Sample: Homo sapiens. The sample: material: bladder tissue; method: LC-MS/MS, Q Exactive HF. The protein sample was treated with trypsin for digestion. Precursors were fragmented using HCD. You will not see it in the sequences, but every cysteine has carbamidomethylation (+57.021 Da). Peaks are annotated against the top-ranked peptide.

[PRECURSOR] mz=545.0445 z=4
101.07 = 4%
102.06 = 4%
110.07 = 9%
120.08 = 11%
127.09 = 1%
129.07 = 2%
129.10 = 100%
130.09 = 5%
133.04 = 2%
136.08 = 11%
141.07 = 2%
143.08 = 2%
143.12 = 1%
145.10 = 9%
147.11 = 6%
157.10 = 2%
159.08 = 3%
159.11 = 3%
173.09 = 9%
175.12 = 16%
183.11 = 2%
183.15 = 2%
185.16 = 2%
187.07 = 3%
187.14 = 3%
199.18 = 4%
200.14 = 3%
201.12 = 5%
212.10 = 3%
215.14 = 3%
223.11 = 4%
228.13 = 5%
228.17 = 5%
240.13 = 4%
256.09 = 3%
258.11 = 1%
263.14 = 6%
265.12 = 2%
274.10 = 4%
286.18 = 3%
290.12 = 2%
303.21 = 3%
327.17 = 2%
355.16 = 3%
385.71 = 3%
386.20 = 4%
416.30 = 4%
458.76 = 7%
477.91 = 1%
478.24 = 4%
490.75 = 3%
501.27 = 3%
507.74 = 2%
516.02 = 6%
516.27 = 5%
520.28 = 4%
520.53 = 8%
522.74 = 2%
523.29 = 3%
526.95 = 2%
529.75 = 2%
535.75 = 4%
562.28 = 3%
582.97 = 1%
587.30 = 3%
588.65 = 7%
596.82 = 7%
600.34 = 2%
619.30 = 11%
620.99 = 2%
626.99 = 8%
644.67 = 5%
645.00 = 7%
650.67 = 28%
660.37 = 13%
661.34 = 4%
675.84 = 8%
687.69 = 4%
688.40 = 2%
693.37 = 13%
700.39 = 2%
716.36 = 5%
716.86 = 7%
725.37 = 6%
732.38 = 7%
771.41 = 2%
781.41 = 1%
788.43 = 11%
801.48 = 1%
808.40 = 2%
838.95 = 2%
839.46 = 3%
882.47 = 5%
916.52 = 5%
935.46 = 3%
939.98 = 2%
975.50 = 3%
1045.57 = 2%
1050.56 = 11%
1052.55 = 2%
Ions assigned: imm. Q 101.07, imm. E 102.06, imm. F 120.08, y1 175.12, y3-NH3++ 200.14, b2 228.17, int(AN(+0.98)S-H2O) 256.09, int(AN(+0.98)S) 274.10, y2 303.21, y6-H2O++ 385.71, y6-NH3++ 386.20, y3 416.30, y7++ 458.76, b5 501.27, y17++++ 520.28, y17++++ isotope 520.53, y8++ 523.29, y14+++ 588.65, y9++ 596.82, b6 600.34, y15+++ 626.99, y16+++ 650.67, y5 660.37, y10++ 661.34, y17+++ 693.37, y11-H2O++ 716.36, y11-NH3++ 716.86, y11++ 725.37, y6-NH3 771.41, y6 788.43, b14-NH3++ 808.40, y13++ 838.95, b8-NH3 839.46, y14++ 882.47, y7 916.52, y15++ 939.98, y16++ 975.50, y8 1045.57
Best match: VKAN(+0.98)SVKQEFEKQDELKR (99%)
Modified residues: deamidation on N4
Calculated mass: 2176.1488 Da
Precursor mass error: +0.0 ppm
Matched intensity: 41%
Backbone bonds with an ion: 16 of 17
Protein: Cullin-associated NEDD8-dissociated protein 1 (CAND1, Q86VP6)
Position in protein: 1157-1174
Species: Homo sapiens
Precursor neutral mass: 2176.149 Da